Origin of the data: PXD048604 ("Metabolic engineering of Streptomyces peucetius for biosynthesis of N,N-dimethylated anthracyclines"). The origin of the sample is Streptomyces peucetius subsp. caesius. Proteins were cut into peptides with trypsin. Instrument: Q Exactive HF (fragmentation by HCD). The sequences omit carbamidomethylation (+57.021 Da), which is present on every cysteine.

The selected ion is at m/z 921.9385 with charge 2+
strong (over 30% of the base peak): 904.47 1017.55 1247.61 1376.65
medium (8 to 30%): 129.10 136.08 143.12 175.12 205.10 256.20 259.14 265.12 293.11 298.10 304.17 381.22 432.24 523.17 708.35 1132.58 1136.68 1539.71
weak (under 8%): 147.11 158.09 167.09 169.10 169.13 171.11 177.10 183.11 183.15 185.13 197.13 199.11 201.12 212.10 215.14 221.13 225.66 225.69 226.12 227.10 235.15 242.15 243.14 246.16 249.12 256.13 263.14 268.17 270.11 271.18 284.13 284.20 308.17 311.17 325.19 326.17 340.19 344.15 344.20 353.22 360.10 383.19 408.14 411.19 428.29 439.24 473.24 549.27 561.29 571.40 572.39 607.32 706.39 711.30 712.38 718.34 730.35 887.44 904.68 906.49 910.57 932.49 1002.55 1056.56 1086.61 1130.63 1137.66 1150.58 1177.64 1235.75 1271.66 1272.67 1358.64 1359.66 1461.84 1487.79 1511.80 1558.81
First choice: FGVYEDDLPVFEWAR (confidence 99%)
Precursor error: -0.0 ppm
Share of listed intensity explained: 60%
Backbone bonds with an ion: 11 of 14
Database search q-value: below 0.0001
Species: Streptomyces peucetius
Observed mass: 1841.862 Da
Ion assignments:
- 136.08: imm(Y)
- 158.09: y1-NH3
- 169.13: internal PV-CO
- 175.12: y1
- 177.10: a2
- 197.13: internal PV
- 205.10: b2
- 235.15: internal VY-CO
- 246.16: y2
- 263.14: internal VY
- 265.12: internal YE-CO
- 293.11: internal YE
- 304.17: b3
- 326.17: internal DLP
- 344.20: internal PVF
- 360.10: internal EDD
- 408.14: internal YED
- 432.24: y3
- 473.24: internal PVFE
- 523.17: internal YEDD
- 708.35: y5
- 711.30: b6
- 730.35: internal PVFEWA
- 887.44: y7-NH3
- 904.47: y7
- 1017.55: y8
- 1132.58: y9
- 1247.61: y10
- 1358.64: y11-H2O
- 1376.65: y11
- 1539.71: y12